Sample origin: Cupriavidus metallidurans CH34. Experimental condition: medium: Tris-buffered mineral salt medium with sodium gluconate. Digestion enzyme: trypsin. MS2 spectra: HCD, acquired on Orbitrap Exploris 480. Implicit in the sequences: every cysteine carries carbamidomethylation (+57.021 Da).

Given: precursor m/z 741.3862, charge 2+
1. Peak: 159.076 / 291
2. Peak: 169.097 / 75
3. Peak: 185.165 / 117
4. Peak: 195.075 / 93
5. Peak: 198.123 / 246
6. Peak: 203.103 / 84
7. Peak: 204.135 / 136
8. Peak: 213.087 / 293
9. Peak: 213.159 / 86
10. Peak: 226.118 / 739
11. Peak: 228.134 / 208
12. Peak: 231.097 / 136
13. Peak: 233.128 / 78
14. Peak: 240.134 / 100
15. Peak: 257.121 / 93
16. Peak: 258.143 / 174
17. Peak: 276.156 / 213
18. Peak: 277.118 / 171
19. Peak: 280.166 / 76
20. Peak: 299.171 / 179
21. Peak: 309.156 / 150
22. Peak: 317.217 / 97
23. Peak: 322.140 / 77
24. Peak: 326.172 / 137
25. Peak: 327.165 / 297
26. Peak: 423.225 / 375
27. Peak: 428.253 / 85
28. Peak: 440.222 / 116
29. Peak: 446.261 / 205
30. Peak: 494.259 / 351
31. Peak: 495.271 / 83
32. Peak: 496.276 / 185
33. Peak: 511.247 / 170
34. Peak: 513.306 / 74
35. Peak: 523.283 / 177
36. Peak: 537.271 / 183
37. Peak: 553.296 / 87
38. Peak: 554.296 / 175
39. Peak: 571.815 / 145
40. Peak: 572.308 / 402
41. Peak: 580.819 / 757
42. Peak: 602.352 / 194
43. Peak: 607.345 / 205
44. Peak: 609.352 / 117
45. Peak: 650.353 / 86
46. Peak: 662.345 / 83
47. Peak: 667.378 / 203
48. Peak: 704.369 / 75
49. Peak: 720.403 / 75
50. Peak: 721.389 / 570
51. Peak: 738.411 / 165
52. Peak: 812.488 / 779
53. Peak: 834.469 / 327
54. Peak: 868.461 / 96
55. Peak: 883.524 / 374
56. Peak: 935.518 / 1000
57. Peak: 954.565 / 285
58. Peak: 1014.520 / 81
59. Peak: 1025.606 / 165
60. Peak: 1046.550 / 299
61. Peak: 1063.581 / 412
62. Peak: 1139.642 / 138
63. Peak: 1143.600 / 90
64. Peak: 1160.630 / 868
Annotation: 276.156 y2 +EK, 423.225 y3 +F, 494.259 y4 +A, 607.345 y5 +L, 721.389 y6 +N, 834.469 y7 +L, 935.518 y8 +T, 1063.581 y9 +Q, 1160.630 y10 +P, 580.819 y10(2+), 662.345 y11(2+) +Y, 159.076 b2 +SA, 322.140 b3 +Y, 258.143 y2-18, 704.369 y6-17, 1046.550 y9-17, 523.283 y9-18(2+), 1143.600 y10-17, 571.815 y10-18(2+), 572.308 y10-17(2+), 198.123 int(PQ-28), 226.118 int(PQ), 228.134 int(LN), 277.118 int(FE), 299.171 int(NLA), 309.156 int(PQT-18), 327.165 int(PQT), 554.296 int(PQTLN), 667.378 int(PQTLNL)
First choice: SAYPQTLNLAFEK
Probability: 99%
Could also be: none close
Modifications: none; Chemical formula: C68H104N16O21; Theoretical neutral mass: 1480.7562 Da; Explained intensity: 63%; Backbone bonds with an ion: 10 of 12; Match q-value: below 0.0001; Protein's organism: Cupriavidus metallidurans; Precursor neutral mass: 1480.758 Da; Residues whose order the peaks leave open: S1-A2, E12-K13